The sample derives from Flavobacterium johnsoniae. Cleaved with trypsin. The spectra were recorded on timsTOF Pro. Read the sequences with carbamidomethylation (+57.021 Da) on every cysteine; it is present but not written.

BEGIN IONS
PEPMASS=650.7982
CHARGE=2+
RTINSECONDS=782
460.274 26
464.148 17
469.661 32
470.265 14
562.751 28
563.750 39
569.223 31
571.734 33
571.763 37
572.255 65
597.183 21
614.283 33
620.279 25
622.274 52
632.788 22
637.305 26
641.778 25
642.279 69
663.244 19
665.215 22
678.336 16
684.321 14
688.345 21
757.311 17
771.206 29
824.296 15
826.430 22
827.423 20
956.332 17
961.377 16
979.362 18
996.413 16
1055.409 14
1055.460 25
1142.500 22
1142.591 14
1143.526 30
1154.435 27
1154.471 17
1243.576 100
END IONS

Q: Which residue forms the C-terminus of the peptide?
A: K, lysine.

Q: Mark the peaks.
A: 460.274 = y4; 1055.460 = y9; 1142.500 = y10; 571.763 = y10++; 1243.576 = y11; 622.274 = y11++; 956.332 = b9; 1055.409 = b10; 1154.471 = b11; 562.751 = y10-H2O++; 824.296 = b8-NH3; 469.661 = b9-H2O++; 569.223 = b11-NH3++; 641.778 = p-H2O++; 642.279 = p-NH3++

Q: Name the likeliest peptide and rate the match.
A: GTSDDNNHDVVK (0.90)